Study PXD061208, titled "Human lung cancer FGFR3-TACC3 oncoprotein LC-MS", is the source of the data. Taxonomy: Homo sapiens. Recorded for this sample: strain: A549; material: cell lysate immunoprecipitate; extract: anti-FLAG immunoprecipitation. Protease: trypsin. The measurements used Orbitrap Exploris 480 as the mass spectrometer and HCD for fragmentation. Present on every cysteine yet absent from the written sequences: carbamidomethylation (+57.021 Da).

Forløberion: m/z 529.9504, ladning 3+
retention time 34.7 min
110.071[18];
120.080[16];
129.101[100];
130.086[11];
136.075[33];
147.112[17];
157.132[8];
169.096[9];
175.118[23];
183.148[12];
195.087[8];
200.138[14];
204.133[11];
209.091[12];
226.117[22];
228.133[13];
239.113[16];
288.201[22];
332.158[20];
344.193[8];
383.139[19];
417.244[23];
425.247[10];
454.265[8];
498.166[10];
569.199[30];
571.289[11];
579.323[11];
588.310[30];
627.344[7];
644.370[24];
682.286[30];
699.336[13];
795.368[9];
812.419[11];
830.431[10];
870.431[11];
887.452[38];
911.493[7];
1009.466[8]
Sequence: KQPAYLGGENLELR (confident, 99%)
Modified residues: none
Chemical formula: C70H114N20O22
Theoretical neutral mass: 1586.8417 Da
Precursor mass error: -7.7 ppm
Explained intensity: 44%
Bonds covered: 8 of 13
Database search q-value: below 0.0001
Protein: Chromodomain-helicase-DNA-binding protein 2 (CHD2, O14647)
Protein positions: 472-485
Species: Homo sapiens
Observed mass: 1586.829 Da
Stretches of unproven order: K1-A4, G8-E9, N10-L11
Annotation: b2-H2O++ = 120.080, immonium Y = 136.075, b3-NH3++ = 169.096, y1+ = 175.118, int. LGG = 228.133, y2+ = 288.201, int. PAY = 332.158, y3+ = 417.244, b4+ = 425.247, b5-NH3+ = 571.289, b5+ = 588.310, y5-NH3+ = 627.344, y5+ = 644.370, y7-H2O+ = 812.419, y7+ = 830.431, y8-NH3+ = 870.431, y8+ = 887.452